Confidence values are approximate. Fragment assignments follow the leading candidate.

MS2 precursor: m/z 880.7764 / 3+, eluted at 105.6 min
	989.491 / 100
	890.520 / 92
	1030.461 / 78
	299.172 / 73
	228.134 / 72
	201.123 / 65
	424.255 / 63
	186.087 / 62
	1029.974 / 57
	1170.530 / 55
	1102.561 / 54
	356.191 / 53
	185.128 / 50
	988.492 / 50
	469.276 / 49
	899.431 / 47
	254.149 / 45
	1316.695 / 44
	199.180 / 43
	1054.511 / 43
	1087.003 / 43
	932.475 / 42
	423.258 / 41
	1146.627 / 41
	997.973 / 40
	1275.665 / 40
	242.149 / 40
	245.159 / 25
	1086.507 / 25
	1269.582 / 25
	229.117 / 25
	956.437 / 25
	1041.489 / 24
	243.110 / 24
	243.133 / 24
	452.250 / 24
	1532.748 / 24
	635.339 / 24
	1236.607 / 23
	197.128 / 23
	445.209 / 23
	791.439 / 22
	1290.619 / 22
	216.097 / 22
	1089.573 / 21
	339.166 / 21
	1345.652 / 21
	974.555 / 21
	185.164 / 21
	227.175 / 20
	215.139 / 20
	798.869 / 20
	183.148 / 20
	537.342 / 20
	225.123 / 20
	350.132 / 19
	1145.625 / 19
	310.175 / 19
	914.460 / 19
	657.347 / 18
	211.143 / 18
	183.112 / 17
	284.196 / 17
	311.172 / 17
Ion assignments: 310.175 (y2) | 423.258 (y3) | 635.339 (y5) | 791.439 (y6) | 798.869 (y13²⁺) | 956.437 (y16²⁺) | 1029.974 (y17²⁺) | 1086.507 (y18²⁺) | 228.134 (b3) | 356.191 (b4) | 469.276 (b5) | 997.973 (y17-CH4SO²⁺) | 1054.511 (y18-CH4SO²⁺) | 339.166 (b4-NH3) | 452.250 (b5-NH3) | 914.460 (b9-NH3) | 299.172 (int. LGQ) | 350.132 (int. FDS) | 1087.003 (y18²⁺ 13C)
Sequence: GLGQLIFDSINQSDM[Oxidation]DVRPDLYK
ID confidence: 90%
Competing matches: none found
PTMs: oxidation on M15; Chemical formula: C115H182N30O39S; Calculated mass: 2639.2901 Da; Share of listed intensity explained: 30%; From protein: Actin-related protein 2 (PANT1444_LOCUS11804, A0A7S0ES19); Residues: 273-295; Species: Phaeocystis antarctica; Neutral mass: 2639.307 Da

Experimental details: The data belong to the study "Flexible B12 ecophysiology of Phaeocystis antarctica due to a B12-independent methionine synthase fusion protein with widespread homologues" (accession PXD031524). Source species: Phaeocystis antarctica. Proteins were proteolysed with trypsin. The instrument was Q Exactive.